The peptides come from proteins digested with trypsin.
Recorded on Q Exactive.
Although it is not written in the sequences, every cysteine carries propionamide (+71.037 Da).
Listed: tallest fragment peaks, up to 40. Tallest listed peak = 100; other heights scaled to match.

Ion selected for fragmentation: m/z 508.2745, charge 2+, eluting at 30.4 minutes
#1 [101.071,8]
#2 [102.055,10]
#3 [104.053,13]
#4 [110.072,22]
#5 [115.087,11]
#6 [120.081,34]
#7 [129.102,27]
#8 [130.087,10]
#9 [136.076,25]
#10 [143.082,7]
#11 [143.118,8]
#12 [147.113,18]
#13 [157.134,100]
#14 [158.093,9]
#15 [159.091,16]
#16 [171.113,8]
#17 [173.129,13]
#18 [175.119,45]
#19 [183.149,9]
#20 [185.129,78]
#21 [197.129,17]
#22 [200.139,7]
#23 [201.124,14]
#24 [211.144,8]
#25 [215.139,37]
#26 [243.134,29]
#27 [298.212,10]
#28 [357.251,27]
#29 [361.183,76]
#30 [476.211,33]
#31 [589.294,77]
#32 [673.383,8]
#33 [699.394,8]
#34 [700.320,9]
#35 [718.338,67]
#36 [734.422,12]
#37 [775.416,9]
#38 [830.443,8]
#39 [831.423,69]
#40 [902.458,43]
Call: LALEIDGER, 0.99
PTMs: none | Molecular formula: C43H74N12O16 | Error: -0.1 ppm | Bonds covered: 7 of 8 | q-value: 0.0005 | Precursor neutral mass: 1014.534 Da | Order not shown by the fragments: G7-E8
Annotated peaks:
  175.119 y1
  361.183 y3
  476.211 y4
  589.294 y5
  718.338 y6
  831.423 y7
  902.458 y8
  185.129 b2
  298.212 b3
  158.093 y1-17
  700.320 y6-18
  157.134 a2
  215.139 int(LE-28)
  243.134 int(LE)
  102.055 immonium E